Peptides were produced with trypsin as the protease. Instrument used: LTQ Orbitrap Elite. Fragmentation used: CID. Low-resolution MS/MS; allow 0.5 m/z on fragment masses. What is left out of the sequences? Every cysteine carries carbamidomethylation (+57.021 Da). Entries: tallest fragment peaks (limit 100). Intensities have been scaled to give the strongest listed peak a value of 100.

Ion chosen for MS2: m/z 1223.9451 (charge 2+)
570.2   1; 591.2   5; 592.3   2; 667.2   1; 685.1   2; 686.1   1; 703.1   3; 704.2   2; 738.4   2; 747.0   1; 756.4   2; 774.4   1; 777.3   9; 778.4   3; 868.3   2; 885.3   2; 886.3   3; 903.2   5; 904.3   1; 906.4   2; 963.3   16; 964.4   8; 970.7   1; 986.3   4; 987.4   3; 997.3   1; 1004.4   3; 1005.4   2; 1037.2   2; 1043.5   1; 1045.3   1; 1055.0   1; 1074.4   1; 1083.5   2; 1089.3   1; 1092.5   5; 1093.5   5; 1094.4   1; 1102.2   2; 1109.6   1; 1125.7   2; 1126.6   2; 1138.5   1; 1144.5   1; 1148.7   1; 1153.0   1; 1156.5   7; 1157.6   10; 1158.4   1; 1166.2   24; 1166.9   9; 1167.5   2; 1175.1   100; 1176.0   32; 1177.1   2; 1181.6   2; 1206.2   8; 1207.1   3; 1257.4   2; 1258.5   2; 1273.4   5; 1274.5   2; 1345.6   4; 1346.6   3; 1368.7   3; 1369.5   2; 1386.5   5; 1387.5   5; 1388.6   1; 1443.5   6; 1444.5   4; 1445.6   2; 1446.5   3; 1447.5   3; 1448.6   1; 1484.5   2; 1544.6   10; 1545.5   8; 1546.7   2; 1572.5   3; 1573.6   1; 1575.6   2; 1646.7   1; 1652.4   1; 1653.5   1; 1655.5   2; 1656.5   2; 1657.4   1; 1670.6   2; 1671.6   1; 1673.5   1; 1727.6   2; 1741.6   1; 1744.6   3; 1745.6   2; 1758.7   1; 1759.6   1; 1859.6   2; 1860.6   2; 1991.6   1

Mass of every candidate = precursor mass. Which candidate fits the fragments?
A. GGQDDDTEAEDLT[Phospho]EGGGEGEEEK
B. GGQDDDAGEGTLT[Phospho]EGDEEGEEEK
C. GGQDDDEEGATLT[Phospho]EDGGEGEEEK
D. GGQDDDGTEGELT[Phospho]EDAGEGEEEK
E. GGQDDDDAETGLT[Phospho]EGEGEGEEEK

Option E.

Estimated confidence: 99%
Labelled peaks:
591.2,y5
592.3,y5 M+1
703.1,b7
777.3,y7
778.4,y7 M+1
885.3,b9-H2O
886.3,b9-NH3
903.2,b9
904.3,b9 M+1
963.3,y9
964.4,y9 M+1
986.3,b10-H2O
1004.4,b10
1005.4,b10 M+1
1092.5,y10
1156.5,b12-H2O
1166.9,y21²⁺
1175.1,prec-H3PO4²⁺
1257.4,b13-H3PO4
1273.4,y11
1274.5,y11 M+1
1345.6,y13-H3PO4
1346.6,y13-H3PO4 M+1
1446.5,y14-H3PO4
1447.5,y14-H3PO4 M+1
1544.6,y14
1545.5,y14 M+1
1572.5,b16-H3PO4
1573.6,b16-H3PO4 M+1
1575.6,y15-H3PO4
1646.7,y16-H3PO4
1670.6,b16
1671.6,b16 M+1
1744.6,y16
1745.6,y16 M+1
1758.7,b18-H3PO4
1759.6,b18-H3PO4 M+1